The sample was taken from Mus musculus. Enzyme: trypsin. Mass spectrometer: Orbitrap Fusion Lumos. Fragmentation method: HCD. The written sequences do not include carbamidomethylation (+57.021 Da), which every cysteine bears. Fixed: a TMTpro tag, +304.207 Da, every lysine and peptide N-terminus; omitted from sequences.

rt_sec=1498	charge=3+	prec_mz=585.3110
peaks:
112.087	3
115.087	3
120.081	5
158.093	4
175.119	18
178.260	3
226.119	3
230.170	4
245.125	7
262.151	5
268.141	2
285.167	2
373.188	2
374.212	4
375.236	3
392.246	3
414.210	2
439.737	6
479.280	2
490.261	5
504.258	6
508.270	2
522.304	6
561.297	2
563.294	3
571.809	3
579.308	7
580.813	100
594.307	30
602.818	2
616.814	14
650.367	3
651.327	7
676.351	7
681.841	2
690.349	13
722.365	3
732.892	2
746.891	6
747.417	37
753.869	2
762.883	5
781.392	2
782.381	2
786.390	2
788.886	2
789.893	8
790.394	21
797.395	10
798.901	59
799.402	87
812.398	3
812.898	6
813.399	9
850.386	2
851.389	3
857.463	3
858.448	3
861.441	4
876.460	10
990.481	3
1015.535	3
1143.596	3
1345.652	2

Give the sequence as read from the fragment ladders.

The neutral mass of the precursor (m/z 585.3110, 3+) is 1752.911 Da.

Stepping through the y ions from the C-terminus, beginning from water plus a proton (19.018):
y1 175.119: +156.101 = R
y2 262.151: +87.032 = S
y3 375.236: +113.085 = L/I
y4 522.304: +147.068 = F
y5 650.367: +128.063 = Q
y6 747.417: +97.050 = P
y7 876.460: +129.043 = E
Gap from the last y ion to MH+: 877.46 = residues not identified by this step

b-ion ladder, read starting at the N-terminus, from a single proton (1.007):
b1 392.246: +391.239 = S with the terminal +304.21
b2 479.280: +87.034 = S
b3 594.307: +115.027 = D
b4 651.327: +57.020 = G
b5 722.365: +71.038 = A

The complement of y 876.460 lies 156.10 from b 722.365: R

The matched peptide is SSDGAREPQFISR, calculated mass 1752.908 Da. The steps do not tell L from I, so the letters chosen there are not shown by the ladders.

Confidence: confident, 99%
Explained peaks:
175.12: y1
262.15: y2
375.24: y3
522.30: y4
650.37: y5
747.42: y6
374.21: y6^2
876.46: y7
580.81: y10^2
681.84: y12^2
392.25: b1
479.28: b2
594.31: b3
651.33: b4
722.37: b5
439.74: b6^2
504.26: b7^2
616.81: b9^2
690.35: b10^2
746.89: b11^2
158.09: y1-17
245.13: y2-17
858.45: y7-18
1015.54: y8-17
508.27: y8-17^2
1143.60: y10-17
571.81: y10-18^2
1345.65: y12-17
861.44: b6-17
990.48: b7-17
579.31: precursor-18^3
226.12: internal PQ
285.17: internal GAR
373.19: internal PQF
414.21: internal GARE
112.09: immonium R-17
120.08: immonium F